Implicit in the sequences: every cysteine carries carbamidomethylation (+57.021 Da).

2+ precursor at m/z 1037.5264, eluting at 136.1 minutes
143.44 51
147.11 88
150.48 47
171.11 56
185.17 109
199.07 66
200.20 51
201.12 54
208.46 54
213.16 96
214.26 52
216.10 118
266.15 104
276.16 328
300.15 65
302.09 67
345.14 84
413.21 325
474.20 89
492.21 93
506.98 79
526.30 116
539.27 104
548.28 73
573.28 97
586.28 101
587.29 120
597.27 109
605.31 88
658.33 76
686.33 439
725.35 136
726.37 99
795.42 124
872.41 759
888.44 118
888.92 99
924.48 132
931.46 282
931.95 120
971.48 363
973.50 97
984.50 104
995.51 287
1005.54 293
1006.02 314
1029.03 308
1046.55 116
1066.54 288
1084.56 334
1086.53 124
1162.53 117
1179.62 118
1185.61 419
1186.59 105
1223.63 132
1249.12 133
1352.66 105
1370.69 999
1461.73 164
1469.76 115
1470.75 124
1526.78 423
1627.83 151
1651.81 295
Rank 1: VLSM[Oxidation]TGVGQTLVWCLHKE
Reliability: near certain
Mods: oxidation on M4
Chemical formula: C91H148N24O27S2
Error: -0.2 ppm
Explained intensity: 59%
Source protein: GTP cyclohydrolase 1 feedback regulatory protein (GCHFR, P30047)
Protein positions: 67-84
Protein's organism: Homo sapiens
Fragment assignments: 276.16 (y2), 413.21 (y3), 526.30 (y4), 686.33 (y5), 872.41 (y6), 971.48 (y7), 1084.56 (y8), 1185.61 (y9), 1370.69 (y11), 1469.76 (y12), 1526.78 (y13), 1627.83 (y14), 931.46 (y16 2+), 213.16 (b2), 548.28 (b5), 605.31 (b6), 1066.54 (y8-H2O), 1352.66 (y11-H2O), 726.37 (y12-H2O 2+), 587.29 (b6-H2O), 185.17 (a2), 1005.54 (p-CH4SO 2+), 1029.03 (p-NH3 2+), 201.12 (internal LS)

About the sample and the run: The sample under study is from Homo sapiens. Recorded for this sample: strain: LoVo. Ions fragmented via HCD.